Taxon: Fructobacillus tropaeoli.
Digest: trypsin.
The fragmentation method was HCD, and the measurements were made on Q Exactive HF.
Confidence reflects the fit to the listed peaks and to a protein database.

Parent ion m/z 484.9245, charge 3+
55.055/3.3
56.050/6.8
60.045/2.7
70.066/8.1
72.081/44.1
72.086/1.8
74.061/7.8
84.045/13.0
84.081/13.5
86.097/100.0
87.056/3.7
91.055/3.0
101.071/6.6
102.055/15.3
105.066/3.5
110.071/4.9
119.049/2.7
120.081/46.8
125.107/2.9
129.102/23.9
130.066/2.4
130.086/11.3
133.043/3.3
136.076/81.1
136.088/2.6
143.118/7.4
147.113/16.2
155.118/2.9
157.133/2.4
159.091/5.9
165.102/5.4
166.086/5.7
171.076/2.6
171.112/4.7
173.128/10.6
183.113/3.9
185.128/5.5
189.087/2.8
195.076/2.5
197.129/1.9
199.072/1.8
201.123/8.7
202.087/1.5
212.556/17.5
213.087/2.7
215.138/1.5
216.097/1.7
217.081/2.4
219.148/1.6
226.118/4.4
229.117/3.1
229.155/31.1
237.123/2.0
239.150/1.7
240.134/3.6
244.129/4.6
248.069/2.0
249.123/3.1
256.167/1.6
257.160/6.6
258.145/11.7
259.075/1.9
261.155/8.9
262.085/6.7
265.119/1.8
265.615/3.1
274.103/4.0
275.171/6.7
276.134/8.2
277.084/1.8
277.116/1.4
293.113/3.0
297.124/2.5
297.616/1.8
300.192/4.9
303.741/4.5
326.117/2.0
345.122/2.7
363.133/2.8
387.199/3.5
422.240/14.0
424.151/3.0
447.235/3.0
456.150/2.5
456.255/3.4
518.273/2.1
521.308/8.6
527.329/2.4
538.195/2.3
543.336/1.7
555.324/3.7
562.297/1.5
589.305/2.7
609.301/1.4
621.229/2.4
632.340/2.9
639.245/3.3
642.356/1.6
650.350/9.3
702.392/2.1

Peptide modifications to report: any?
No reportable modification.

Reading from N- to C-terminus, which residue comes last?
Residue: lysine (K).

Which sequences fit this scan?
LSEGLNHLAAWNK
Assignment confidence: 0.99

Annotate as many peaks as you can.
immonium S (60.045); y1^2+ (74.061); immonium E-H2O (84.045); immonium K-NH3 (84.081); immonium L/I (86.097); immonium N (87.056); immonium E (102.055); immonium H (110.071); y1-H2O (129.102); y1-NH3 (130.086); y1 (147.113); immonium W (159.091); a2 (173.128); b2-H2O (183.113); b2 (201.123); y2-NH3 (244.129); int. LAA (256.167); y2 (261.155); int. SEG (274.103); y3 (447.235); y4 (518.273); y10^2+ (562.297); y5 (589.305); y6 (702.392)
Probable co-eluting peptide: FEM(ox)NTYEVFQK [z=3] - y2 (275.171); b2 (277.116); y3 (422.240); b3 (424.151); y4 (521.308); b4 (538.195); b5 (639.245); y5 (650.350)